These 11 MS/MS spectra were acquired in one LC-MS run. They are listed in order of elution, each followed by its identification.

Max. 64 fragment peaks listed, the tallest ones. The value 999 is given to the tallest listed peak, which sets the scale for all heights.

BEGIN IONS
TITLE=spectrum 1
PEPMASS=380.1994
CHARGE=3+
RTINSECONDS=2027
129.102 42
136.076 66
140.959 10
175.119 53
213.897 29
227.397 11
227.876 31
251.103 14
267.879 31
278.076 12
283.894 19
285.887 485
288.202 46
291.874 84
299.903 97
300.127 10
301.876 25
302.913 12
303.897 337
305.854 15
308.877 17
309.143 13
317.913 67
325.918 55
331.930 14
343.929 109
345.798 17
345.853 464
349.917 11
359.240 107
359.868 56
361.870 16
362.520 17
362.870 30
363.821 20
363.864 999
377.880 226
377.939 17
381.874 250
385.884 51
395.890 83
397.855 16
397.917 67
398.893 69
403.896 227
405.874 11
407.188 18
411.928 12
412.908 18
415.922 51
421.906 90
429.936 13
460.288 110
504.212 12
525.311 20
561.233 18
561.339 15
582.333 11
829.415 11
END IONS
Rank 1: KYDNGTTALR
Certainty: probable
Calculated monoisotopic mass: 1137.5778 Da | Error: -1.3 ppm | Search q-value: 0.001 | Taxon: Streptococcus pneumoniae | Precursor neutral mass: 1137.576 Da
Annotation: 460.288: y4; 359.240: y3; 136.076: imm Y; 175.119: y1; 288.202: y2; 561.233: b5-NH3; 407.188: b3; 561.339: y5; 504.212: b4-NH3; 829.415: y8-H2O

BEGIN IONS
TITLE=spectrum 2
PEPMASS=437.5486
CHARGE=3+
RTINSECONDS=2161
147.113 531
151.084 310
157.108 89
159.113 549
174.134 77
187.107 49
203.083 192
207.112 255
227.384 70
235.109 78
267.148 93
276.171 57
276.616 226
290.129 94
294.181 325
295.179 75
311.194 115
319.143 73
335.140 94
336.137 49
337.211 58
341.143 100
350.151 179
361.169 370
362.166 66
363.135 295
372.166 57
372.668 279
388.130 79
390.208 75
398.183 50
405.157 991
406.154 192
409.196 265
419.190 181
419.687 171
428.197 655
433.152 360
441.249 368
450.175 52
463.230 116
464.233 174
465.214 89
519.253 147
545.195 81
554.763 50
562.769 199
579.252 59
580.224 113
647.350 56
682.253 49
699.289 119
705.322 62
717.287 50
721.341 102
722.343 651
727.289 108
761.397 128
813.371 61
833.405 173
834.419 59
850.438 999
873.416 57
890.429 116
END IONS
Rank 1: SVSFENKETNR
Certainty: probable
Calculated monoisotopic mass: 1309.6262 Da | Error: -1.7 ppm | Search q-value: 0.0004 | Taxon: Streptococcus pneumoniae | Precursor neutral mass: 1309.624 Da
Annotation: 159.113: a2; 562.769: y9²⁺; 519.253: y4; 761.397: y6; 890.429: y7; 157.108: y1-H2O; 390.208: y3; 873.416: y7-NH3; 647.350: y5; 187.107: b2

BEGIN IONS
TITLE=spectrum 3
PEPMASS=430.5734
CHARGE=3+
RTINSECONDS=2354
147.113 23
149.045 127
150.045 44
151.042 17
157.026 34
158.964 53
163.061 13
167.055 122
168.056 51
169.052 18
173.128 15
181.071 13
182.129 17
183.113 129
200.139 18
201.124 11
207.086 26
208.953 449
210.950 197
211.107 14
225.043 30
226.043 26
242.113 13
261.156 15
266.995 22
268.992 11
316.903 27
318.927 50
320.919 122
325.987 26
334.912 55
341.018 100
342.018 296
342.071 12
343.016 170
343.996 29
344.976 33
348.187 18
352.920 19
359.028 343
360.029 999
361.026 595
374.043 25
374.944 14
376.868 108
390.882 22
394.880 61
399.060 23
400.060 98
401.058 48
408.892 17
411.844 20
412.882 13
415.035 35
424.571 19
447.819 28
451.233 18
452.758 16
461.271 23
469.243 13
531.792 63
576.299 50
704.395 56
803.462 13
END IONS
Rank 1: QVGTTVKDISNK
Certainty: probable
Calculated monoisotopic mass: 1288.6987 Da | Error: -0.2 ppm | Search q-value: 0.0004 | Taxon: Streptococcus pneumoniae | Precursor neutral mass: 1288.698 Da
Annotation: 531.792: y10²⁺; 704.395: y6; 576.299: y5; 147.113: y1; 461.271: y4; 424.571: prec-H2O³⁺; 348.187: y3; 200.139: a2; 452.758: y8²⁺; 261.156: y2; 211.107: b2-NH3; 803.462: y7; 469.243: b5-H2O

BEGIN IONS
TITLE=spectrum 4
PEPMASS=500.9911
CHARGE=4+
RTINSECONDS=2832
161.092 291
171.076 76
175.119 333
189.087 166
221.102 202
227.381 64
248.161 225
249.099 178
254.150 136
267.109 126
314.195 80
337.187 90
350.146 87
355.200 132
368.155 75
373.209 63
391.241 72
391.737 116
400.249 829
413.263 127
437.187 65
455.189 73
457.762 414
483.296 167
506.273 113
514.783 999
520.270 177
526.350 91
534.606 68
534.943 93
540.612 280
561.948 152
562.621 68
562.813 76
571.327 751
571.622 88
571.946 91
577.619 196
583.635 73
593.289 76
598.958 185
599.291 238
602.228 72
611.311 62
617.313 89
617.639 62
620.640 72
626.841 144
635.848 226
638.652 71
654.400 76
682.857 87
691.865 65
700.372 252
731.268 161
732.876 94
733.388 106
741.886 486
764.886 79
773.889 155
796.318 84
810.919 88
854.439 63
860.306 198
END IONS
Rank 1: STEHM(ox)EELNDQQIVRR
Certainty: secure
Calculated monoisotopic mass: 1999.9382 Da | Error: -1.4 ppm | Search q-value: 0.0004 | Taxon: Streptococcus pneumoniae | Precursor neutral mass: 1999.935 Da
Annotation: 514.783: y8²⁺; 400.249: y6²⁺; 571.327: y9²⁺; 741.886: y12-CH4SO²⁺; 457.762: y7²⁺; 175.119: y1; 161.092: a2; 700.372: y11²⁺; 635.848: y10²⁺; 860.306: b7; 249.099: EH-H2O internal; 189.087: b2; 731.268: b6; 773.889: y12²⁺; 561.948: y13³⁺; 626.841: y10-H2O²⁺; 413.263: y3-NH3; 267.109: EH internal; 391.737: y6-NH3²⁺; 506.273: y8-NH3²⁺; 526.350: y4-NH3; 350.146: TEH-H2O internal; 314.195: y2-NH3; 764.886: y12-H2O²⁺; 171.076: b2-H2O; 562.813: y9-NH3²⁺; 654.400: y5-NH3; 368.155: TEH internal; 455.189: b4; 602.228: b5; 638.652: y15³⁺; 691.865: y11-NH3²⁺

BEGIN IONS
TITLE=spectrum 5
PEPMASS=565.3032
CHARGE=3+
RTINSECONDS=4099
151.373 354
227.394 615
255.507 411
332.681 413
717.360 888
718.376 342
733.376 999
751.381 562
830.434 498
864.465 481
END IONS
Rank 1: RHALDASILGDAGQAAK
Certainty: probable
Calculated monoisotopic mass: 1692.8907 Da | Error: -1.7 ppm | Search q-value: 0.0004 | Taxon: Streptococcus pneumoniae | Precursor neutral mass: 1692.888 Da
Annotation: 733.376: b7-H2O; 717.360: y8; 751.381: b7; 830.434: y9; 864.465: b8; 332.681: b6²⁺

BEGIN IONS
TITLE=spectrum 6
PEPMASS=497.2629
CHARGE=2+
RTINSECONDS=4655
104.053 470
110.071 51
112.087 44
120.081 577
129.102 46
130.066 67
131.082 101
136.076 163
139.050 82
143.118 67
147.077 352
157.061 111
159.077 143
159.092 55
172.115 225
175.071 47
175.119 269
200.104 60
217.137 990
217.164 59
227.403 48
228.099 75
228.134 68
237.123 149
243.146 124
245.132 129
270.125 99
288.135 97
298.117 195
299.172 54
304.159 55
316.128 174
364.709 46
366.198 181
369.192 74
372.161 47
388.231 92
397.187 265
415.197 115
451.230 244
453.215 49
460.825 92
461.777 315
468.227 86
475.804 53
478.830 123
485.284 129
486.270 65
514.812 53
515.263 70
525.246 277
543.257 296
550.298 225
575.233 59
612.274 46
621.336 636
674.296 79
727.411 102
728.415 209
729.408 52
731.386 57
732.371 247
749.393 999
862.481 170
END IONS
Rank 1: MIQAVFER
Certainty: secure
Calculated monoisotopic mass: 992.5113 Da | Error: -0.1 ppm | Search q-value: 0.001 | Taxon: Streptococcus pneumoniae | Precursor neutral mass: 992.511 Da
Annotation: 749.393: y6; 217.137: a2; 621.336: y5; 120.081: imm F; 104.053: imm M; 175.119: y1; 732.371: y6-NH3; 451.230: y3; 550.298: y4; 366.198: y6-H2O²⁺; 862.481: y7; 245.132: b2; 200.104: QA internal; 731.386: y6-H2O; 304.159: y2; 299.172: QAV internal; 112.087: imm R-NH3

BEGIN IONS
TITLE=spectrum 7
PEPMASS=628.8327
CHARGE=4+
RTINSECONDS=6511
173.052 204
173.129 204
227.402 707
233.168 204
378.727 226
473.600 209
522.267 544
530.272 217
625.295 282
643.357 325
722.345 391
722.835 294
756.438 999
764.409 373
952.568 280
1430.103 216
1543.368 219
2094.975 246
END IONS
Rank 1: FRPELLITVGYTDDKLEPSYR
Certainty: probable
Calculated monoisotopic mass: 2511.3009 Da | Error: +0.3 ppm | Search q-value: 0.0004 | Taxon: Streptococcus pneumoniae | Precursor neutral mass: 2511.302 Da
Annotation: 756.438: b6; 522.267: y4; 722.345: y12²⁺; 643.357: b5; 952.568: b8-H2O; 378.727: b6²⁺; 530.272: b4

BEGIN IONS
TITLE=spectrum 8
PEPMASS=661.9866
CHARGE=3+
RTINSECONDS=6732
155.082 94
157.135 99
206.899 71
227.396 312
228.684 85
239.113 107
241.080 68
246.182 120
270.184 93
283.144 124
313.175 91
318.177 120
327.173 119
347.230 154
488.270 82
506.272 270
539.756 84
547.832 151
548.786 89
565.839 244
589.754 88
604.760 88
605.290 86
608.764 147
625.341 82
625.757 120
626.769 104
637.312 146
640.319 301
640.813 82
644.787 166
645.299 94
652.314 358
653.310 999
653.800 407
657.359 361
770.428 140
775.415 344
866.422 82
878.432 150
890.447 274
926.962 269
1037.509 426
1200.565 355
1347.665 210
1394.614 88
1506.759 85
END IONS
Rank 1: MPGITHFYFDGEELTVK
Certainty: secure
Calculated monoisotopic mass: 1982.9448 Da | Error: -3.4 ppm | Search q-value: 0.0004 | Taxon: Streptococcus pneumoniae | Precursor neutral mass: 1982.938 Da
Annotation: 1037.509: y9; 1200.565: y10; 775.415: y7; 890.447: y8; 506.272: PGITH internal; 926.962: y16²⁺; 1347.665: y11; 347.230: y3; 878.432: y15²⁺; 637.312: b6; 246.182: y2

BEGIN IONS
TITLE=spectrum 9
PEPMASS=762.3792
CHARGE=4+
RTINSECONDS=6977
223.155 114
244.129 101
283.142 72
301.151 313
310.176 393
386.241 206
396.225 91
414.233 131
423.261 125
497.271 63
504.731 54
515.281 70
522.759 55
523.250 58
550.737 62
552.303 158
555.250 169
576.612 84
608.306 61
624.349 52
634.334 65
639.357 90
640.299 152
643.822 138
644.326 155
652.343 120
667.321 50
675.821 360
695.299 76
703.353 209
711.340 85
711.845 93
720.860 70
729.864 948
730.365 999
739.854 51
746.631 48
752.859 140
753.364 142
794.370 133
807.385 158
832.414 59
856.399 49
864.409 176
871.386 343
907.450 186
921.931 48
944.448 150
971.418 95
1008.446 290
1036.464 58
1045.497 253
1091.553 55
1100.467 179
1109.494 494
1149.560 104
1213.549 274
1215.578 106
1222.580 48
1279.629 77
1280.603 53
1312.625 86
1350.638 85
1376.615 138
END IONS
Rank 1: HIDEEAVLLAIDPEKDVDGFHPLNM(ox)GR
Certainty: probable
Calculated monoisotopic mass: 3045.4866 Da | Error: +0.4 ppm | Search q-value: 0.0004 | Taxon: Streptococcus pneumoniae | Precursor neutral mass: 3045.488 Da
Annotation: 703.353: y6; 907.450: b8; 864.409: y15²⁺; 807.385: y14-NH3²⁺; 794.370: b7; 223.155: a2; 639.357: y6-CH4SO; 576.612: y15³⁺; 695.299: b6; 832.414: y15-CH4SO²⁺; 522.759: y9²⁺; 1091.553: b10; 921.931: y16²⁺

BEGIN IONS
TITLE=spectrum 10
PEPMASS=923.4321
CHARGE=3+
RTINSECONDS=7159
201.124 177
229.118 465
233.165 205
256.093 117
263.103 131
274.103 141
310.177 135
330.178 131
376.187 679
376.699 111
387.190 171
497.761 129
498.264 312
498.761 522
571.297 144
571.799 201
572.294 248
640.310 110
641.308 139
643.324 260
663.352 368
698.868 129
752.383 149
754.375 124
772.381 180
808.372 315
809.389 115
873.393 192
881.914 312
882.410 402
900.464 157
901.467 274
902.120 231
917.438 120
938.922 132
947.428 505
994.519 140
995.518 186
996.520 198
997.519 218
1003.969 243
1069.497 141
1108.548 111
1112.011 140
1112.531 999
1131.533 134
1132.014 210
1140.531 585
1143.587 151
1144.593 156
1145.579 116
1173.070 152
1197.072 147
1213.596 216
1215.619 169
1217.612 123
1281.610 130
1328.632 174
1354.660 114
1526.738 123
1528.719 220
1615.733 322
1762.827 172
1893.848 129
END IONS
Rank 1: LDFLGSEIMFSSNNTPDKEYAYAR
Certainty: secure
Calculated monoisotopic mass: 2767.2799 Da | Error: -2.0 ppm | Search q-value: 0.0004 | Taxon: Streptococcus pneumoniae | Precursor neutral mass: 2767.274 Da
Annotation: 1112.531: y9; 376.187: b3; 1140.531: y20²⁺; 947.428: y16²⁺; 229.118: b2; 882.410: y15²⁺ isotope; 1615.733: y14; 808.372: y14²⁺; 881.914: y15²⁺; 643.324: y5; 1003.969: y17²⁺; 1528.719: y13; 1213.596: y10; 1132.014: y20-NH3²⁺; 873.393: y15-NH3²⁺; 772.381: y6; 201.124: a2; 1762.827: y15; 387.190: LGSE internal; 900.464: y7; 1197.072: y21²⁺; 274.103: GSE internal; 1112.011: y19²⁺; 1131.533: y20-H2O²⁺; 938.922: y16-NH3²⁺; 263.103: DF internal; 1893.848: y16; 917.438: prec-H2O³⁺; 256.093: GSE-H2O internal

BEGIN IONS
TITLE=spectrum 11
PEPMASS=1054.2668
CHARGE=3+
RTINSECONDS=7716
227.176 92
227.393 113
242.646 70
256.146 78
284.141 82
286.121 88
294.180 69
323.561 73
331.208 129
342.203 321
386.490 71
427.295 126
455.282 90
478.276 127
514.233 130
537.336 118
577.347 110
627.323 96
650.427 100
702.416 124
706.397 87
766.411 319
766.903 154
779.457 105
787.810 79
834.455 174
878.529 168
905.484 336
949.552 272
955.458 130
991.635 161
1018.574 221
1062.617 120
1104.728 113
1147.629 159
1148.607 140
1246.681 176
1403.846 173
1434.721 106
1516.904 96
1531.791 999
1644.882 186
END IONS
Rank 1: LLDLPGGIVLIGGNAILPGMVELAQEVFGVR
Certainty: secure
Calculated monoisotopic mass: 3159.7730 Da | Error: +1.8 ppm | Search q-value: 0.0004 | Taxon: Streptococcus pneumoniae | Precursor neutral mass: 3159.779 Da
Annotation: 1531.791: y14; 905.484: y8; 342.203: b3; 766.411: y14²⁺; 1018.574: y9; 1644.882: y15; 1246.681: y11; 834.455: y7; 1403.846: b15; 878.529: b9; 991.635: b10; 1147.629: y10; 514.233: PGMVE internal; 331.208: y3; 478.276: y4; 427.295: a4; 577.347: y5; 1434.721: y13; 779.457: b8; 1516.904: b16; 627.323: PGMVEL internal; 227.176: b2; 455.282: b4; 286.121: PGM internal; 706.397: y6

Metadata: Organism(s): Streptococcus pneumoniae D39. Conditions of this sample: strain: D39; material: cell lysate; medium: C+Y medium; time: exponential phase (OD600 0.2); extract: GFP-Trap pull-down. Protease used: trypsin. Analysis was carried out on Orbitrap Exploris 480.